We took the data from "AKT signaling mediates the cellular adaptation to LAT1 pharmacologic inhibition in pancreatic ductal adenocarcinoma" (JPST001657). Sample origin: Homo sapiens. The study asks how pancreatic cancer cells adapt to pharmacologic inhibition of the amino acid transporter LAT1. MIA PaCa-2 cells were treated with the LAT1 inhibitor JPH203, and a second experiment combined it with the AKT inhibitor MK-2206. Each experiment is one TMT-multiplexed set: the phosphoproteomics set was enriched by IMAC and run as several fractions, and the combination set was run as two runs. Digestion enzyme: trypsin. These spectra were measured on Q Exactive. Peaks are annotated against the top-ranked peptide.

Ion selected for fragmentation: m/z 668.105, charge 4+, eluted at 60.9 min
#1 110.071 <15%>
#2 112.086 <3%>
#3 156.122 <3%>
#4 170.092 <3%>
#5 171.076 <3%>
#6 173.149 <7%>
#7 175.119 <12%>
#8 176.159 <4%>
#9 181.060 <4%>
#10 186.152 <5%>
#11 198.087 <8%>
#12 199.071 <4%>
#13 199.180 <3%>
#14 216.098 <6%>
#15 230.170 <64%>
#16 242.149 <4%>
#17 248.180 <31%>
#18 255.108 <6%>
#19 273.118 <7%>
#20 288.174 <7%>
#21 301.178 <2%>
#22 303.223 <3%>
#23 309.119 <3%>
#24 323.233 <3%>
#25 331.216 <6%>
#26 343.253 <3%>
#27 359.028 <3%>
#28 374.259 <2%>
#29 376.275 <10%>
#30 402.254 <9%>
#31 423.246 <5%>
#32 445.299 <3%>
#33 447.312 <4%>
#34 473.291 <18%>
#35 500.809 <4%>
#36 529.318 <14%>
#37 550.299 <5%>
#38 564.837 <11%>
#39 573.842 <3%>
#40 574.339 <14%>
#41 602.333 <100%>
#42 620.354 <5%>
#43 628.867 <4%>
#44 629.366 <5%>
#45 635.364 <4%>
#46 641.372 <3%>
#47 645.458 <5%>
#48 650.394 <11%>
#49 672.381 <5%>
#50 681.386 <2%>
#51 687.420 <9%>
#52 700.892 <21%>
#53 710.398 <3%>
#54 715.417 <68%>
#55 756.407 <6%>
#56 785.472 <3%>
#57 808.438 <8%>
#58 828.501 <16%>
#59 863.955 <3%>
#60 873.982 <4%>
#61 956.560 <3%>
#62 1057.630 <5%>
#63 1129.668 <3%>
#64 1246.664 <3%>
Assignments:
y1 175.119
y3 645.458
y3²⁺ 323.233
b1 331.216
b2 402.254
b3 473.291
b4 602.333
b5 715.417
b6 828.501
b7 956.560
y7-H3PO4²⁺ 500.809
y8-H3PO4 1057.630
y8-H3PO4²⁺ 529.318
y9-H3PO4²⁺ 564.837
y10-H3PO4²⁺ 628.867
y11-H3PO4²⁺ 672.381
y12-H3PO4²⁺ 700.892
y14-H3PO4²⁺ 808.438
a1 303.223
a2 374.259
a3 445.299
a4 574.339
a5 687.420
internal QS-H2O 198.087
internal QS 216.098
internal LQ 242.149
internal SQG-H2O 255.108
internal SQG 273.118
R-NH3 immonium 112.086
tag ion 230.170
y10-H3PO4²⁺ M+1 629.366
Rank 1: [TMT6plex]-TAAELLQSQGSQAGGS[Phospho]QTLK[TMT6plex]R (0.50); or [TMT6plex]-TAAELLQSQGSQAGGSQT[Phospho]LK[TMT6plex]R (0.45)
Protein match: Septin-6 (SEPTIN6, Q14141)